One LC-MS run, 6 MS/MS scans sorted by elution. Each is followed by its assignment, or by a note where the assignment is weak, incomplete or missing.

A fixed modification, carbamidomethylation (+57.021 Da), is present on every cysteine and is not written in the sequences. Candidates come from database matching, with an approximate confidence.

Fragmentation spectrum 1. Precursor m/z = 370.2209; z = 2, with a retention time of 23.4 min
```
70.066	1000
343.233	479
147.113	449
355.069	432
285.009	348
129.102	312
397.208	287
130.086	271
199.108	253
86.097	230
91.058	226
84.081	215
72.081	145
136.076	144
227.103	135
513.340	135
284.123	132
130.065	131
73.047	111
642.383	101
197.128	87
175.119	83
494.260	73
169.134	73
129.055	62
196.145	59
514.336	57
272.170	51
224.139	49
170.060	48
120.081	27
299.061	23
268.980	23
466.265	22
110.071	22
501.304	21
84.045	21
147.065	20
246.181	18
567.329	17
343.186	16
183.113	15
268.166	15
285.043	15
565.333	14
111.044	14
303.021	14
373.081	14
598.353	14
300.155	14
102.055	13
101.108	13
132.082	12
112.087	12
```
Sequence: none found

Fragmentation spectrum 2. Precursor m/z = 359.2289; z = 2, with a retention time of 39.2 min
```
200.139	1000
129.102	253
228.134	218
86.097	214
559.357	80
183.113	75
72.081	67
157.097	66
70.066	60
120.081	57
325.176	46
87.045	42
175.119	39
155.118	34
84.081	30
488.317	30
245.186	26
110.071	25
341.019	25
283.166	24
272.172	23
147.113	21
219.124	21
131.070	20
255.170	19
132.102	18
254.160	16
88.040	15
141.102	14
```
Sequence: no confident match

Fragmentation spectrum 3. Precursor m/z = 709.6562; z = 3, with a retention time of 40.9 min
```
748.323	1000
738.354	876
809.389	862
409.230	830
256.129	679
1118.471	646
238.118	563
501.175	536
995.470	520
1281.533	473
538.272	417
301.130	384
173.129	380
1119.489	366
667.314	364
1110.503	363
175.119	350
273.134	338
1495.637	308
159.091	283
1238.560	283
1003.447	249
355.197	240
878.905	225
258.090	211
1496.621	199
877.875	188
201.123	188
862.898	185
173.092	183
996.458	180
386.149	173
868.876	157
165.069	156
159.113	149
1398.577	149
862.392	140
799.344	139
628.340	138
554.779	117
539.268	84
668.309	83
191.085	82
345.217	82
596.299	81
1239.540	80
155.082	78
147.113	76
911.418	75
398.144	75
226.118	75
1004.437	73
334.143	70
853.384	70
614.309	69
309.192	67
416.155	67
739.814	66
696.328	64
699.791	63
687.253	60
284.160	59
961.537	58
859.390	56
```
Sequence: no reliable match

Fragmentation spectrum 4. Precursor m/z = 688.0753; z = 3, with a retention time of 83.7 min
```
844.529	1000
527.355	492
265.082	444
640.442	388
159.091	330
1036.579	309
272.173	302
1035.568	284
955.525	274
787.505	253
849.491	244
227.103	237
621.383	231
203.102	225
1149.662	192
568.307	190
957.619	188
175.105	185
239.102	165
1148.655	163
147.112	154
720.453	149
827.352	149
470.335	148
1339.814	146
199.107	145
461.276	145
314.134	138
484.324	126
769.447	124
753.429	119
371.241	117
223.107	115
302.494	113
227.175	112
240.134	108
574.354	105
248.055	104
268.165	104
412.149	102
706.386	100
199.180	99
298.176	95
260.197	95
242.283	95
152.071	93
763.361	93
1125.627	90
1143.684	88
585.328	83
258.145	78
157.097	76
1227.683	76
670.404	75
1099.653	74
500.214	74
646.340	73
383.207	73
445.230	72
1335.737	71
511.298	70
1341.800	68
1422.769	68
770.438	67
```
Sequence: no reliable match

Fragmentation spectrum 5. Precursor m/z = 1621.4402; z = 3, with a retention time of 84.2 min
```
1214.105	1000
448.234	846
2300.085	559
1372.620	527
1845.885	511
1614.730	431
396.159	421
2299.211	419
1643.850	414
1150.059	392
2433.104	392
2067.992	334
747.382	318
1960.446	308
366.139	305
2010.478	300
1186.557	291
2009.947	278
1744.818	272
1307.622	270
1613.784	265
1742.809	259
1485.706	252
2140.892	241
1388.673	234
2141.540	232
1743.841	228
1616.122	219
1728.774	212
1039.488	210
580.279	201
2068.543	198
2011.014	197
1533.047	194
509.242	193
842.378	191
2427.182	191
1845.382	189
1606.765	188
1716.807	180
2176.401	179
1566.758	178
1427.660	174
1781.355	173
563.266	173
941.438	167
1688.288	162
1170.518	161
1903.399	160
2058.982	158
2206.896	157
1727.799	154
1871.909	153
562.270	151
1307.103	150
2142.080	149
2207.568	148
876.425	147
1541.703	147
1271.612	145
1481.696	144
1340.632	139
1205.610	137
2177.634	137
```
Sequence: unassigned

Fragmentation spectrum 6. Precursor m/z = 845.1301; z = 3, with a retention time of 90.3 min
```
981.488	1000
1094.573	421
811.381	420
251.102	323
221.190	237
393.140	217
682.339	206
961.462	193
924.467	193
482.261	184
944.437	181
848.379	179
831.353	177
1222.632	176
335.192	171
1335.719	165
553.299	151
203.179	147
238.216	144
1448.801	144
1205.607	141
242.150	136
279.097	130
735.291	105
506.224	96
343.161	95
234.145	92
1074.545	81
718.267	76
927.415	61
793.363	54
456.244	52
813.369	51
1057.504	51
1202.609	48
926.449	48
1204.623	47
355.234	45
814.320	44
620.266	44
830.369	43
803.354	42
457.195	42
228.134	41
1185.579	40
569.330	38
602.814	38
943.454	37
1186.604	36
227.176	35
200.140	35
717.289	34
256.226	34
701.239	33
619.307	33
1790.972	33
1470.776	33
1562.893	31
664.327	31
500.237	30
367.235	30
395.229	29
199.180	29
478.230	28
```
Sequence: no reliable match

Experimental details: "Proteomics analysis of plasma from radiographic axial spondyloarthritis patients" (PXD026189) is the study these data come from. Origin (species): Homo sapiens. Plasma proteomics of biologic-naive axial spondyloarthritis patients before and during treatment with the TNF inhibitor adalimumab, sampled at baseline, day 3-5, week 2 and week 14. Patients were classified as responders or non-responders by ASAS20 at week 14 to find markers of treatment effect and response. Conditions of this sample: material: depleted plasma; treatment: adalimumab; clinical group: axial spondyloarthritis, non-responder. The proteins had been digested by trypsin. The data come from Q Exactive HF.